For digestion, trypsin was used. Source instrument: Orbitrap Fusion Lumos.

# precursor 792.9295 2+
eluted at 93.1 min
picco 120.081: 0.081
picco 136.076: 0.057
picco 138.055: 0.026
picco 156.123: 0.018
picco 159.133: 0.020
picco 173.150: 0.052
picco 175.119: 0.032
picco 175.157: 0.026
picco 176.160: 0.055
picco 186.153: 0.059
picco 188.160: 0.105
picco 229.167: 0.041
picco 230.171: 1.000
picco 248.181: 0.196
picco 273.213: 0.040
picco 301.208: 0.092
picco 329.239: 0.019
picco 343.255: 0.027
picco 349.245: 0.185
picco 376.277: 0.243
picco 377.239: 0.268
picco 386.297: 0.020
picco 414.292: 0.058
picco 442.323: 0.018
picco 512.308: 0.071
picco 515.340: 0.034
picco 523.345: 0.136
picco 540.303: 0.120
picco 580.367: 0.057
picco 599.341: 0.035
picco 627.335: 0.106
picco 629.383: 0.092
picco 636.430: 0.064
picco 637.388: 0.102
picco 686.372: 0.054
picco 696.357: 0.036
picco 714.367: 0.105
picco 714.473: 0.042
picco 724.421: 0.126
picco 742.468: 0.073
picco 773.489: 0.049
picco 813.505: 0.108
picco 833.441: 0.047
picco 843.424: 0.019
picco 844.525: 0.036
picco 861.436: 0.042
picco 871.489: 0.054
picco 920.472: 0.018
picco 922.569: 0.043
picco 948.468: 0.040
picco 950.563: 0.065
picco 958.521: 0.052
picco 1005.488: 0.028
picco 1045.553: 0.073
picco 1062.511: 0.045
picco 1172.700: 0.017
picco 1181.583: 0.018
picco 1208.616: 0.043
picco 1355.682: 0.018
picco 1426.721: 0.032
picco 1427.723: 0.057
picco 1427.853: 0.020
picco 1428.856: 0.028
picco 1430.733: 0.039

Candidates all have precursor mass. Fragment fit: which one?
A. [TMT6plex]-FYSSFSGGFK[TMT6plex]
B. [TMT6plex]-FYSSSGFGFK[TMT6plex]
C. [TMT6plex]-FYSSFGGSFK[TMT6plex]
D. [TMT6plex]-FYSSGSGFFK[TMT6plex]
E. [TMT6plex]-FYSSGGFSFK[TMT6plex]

The peptide is [TMT6plex]-FYSSFSGGFK[TMT6plex] (A).

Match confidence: high, 99%
Identified fragments:
120.081 → imm. F
136.076 → imm. Y
230.171 → whole tag
349.245 → a1
376.277 → y1
377.239 → b1
512.308 → a2
523.345 → y2
540.303 → b2
580.367 → y3
599.341 → a3
627.335 → b3
637.388 → y4
686.372 → a4
696.357 → b4-H2O
714.367 → b4
724.421 → y5
833.441 → a5
843.424 → b5-H2O
861.436 → b5
871.489 → y6
920.472 → a6
948.468 → b6
958.521 → y7
1005.488 → b7
1045.553 → y8
1062.511 → b8
1208.616 → y9